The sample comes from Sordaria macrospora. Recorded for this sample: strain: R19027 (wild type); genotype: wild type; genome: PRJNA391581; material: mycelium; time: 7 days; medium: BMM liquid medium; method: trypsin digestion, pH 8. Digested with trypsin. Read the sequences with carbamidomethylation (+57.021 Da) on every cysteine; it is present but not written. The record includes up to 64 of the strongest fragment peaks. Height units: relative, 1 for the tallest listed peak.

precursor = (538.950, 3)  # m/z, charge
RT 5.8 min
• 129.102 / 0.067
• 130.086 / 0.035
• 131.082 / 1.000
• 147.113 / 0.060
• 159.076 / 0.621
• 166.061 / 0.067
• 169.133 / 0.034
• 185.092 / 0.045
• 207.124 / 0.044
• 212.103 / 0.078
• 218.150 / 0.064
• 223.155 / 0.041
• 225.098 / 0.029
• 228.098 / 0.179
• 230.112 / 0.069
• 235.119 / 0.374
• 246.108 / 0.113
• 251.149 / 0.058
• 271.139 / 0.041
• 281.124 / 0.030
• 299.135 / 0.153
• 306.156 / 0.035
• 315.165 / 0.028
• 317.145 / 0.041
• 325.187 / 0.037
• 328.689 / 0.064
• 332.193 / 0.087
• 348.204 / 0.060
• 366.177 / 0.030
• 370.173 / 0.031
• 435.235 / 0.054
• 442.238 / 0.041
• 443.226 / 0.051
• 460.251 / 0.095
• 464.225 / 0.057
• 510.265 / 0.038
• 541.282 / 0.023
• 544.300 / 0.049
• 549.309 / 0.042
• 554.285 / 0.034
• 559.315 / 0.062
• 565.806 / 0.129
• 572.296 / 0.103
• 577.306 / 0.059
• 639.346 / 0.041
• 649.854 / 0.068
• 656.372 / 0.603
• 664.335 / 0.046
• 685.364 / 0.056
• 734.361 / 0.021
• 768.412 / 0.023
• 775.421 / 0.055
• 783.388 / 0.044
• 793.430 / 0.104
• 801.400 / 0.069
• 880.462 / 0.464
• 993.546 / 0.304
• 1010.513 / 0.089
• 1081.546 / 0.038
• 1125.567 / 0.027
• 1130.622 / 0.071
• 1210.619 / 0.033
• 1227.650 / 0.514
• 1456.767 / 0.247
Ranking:
1. SASAAPHISHPVQNAK (confidence 99%)
PTMs: none; Elemental formula: C69H111N23O22; Organism: Sordaria macrospora; Measured neutral mass: 1613.828 Da; Residues whose order the peaks leave open: S1-A2
Fragment ions: 129.102 y1-18; 130.086 y1-17; 131.082 a2; 147.113 y1; 159.076 b2; 207.124 PH-28 internal; 212.103 ASA-18 internal; 218.150 y2; 223.155 HI-28 internal; 225.098 SH internal; 228.098 b3-18; 230.112 ASA internal; 235.119 PH internal; 246.108 b3; 251.149 HI internal; 299.135 b4-18; 306.156 APH internal; 315.165 y3-17; 317.145 b4; 325.187 PVQ internal; 328.689 y6^2; 332.193 y3; 348.204 PHI internal; 370.173 b5-18; 435.235 PHIS internal; 442.238 y4-18; 443.226 y4-17; 460.251 y4; 510.265 PVQNA internal; 559.315 y5; 565.806 y10^2; 572.296 PHISH internal; 639.346 y6-17; 649.854 y12^2; 656.372 y6; 685.364 y13^2; 793.430 y7; 880.462 y8; 993.546 y9; 1227.650 y11; 1456.767 y14